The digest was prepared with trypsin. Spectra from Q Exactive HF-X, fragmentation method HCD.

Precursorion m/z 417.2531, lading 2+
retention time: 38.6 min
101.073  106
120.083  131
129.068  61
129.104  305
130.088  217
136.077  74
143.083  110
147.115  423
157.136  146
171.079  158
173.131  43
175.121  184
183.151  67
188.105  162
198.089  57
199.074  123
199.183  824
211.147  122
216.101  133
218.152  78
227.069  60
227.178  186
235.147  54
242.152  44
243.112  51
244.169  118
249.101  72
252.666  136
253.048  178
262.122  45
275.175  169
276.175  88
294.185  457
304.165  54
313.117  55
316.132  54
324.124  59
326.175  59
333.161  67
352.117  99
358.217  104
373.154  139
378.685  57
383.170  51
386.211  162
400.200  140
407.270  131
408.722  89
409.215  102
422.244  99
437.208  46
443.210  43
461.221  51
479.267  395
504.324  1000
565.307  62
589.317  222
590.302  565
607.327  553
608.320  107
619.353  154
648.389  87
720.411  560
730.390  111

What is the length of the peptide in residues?
The peptide has 8 residues.

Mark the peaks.
147.115	y1
218.152	y2
275.175	y3
422.244	y4
479.267	y5
607.327	y6
304.165	y6^2
720.411	y7
227.178	b2
129.104	y1-H2O
130.088	y1-NH3
590.302	y6-NH3
199.183	a2
262.122	int GFG
333.161	int QGF
101.073	Q immonium
120.083	F immonium

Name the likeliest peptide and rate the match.
ILQGFGAK
Conf.: almost certain, 99%
Also possible: nothing close

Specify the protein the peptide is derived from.
D-2-hydroxyacid dehydrogenase (KII88_01700, A0AB35FX83, Leuconostoc gelidum), residues 163 to 170; it is shared, with other genes numbering 1.

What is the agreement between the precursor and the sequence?
The deviation from the calculated m/z of 417.2476 is +13.1 ppm.

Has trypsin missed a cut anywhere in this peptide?
None.